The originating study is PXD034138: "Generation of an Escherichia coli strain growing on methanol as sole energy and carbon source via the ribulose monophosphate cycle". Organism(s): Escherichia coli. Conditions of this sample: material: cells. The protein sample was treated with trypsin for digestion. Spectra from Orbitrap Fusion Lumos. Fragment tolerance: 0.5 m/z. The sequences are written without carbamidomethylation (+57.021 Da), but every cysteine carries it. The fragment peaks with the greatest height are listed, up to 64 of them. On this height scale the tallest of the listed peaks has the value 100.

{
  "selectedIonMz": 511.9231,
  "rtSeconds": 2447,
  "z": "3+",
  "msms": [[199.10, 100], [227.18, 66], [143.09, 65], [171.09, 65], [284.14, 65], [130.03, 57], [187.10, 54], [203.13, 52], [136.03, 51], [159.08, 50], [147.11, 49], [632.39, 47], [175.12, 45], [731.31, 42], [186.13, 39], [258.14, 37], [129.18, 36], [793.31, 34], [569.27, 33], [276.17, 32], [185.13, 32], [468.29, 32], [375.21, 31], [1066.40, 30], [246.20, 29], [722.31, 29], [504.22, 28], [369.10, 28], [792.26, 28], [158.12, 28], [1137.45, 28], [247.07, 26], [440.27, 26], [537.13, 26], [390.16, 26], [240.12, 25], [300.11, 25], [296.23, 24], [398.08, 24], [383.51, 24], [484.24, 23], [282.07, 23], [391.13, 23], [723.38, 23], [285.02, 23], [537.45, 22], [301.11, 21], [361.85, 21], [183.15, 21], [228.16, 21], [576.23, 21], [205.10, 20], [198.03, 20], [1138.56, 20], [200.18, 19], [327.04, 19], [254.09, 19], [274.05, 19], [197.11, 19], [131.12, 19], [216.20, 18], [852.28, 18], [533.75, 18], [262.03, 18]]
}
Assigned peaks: y1 +K at 147.11, y2 +E at 276.17, y3 +N at 390.16, y4 +F at 537.13, y6 +GK at 722.31, y6^2 at 361.85, y10 at 1066.40, y10^2 at 533.75, y11 +A at 1137.45, y11^2 at 569.27, b2 +PE at 227.18, b3 +G at 284.14, b5 +LA at 468.29, y1-18 at 129.18, a2 at 199.10, a5 at 440.27, y11 iso1 at 1138.56
Call: PEGLAGGTEGKFNEK
Assignment confidence: confident
Elemental formula: C66H104N18O24
Calculated mass: 1532.7471 Da
Mass error: +0.3 ppm
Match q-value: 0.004
Protein: Ferrienterobactin receptor (fepA, P05825)
Position in protein: 340-354
Termini: one end was not made by the enzyme
Order not shown by the fragments: P1-E2, G6-E9, G10-K11